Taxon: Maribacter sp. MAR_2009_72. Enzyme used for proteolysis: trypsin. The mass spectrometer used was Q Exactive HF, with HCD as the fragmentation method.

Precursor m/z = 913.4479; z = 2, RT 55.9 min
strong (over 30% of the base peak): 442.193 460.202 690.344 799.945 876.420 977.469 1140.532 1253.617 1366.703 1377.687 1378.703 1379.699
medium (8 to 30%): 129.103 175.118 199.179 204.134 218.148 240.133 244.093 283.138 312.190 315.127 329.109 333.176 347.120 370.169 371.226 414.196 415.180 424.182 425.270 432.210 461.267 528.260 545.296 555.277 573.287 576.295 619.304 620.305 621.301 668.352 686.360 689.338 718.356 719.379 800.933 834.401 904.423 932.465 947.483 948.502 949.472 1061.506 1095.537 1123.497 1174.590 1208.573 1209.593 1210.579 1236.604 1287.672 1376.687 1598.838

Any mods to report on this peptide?
No modifications to list.

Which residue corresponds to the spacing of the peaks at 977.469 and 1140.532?
Gap 163.063: tyrosine (Y), residue mass 163.063.

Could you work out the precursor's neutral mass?
Applying (m/z − 1.00728) × 2 yields 1824.881 Da.

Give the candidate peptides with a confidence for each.
SDGSLILYTWNDKEGK (almost certain)

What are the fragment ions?
y2 = 204.134, y3 = 333.176, y4 = 461.267, y5 = 576.295, y6 = 690.344, y7 = 876.420, y8 = 977.469, y9 = 1140.532, y10 = 1253.617, y11 = 1366.703, b4 = 347.120, b5 = 460.202, b6 = 573.287, y1-H2O = 129.103, y9-NH3 = 1123.497, y10-NH3 = 1236.604, b4-H2O = 329.109, b5-H2O = 442.193, b6-H2O = 555.277, b7-H2O = 668.352, b9-H2O = 932.465, a5 = 432.210, a6 = 545.296, int GSLI = 371.226

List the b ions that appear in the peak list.
b4, b5 and b6.

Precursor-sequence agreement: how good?
Theoretical m/z 913.4520; mass error -4.5 ppm.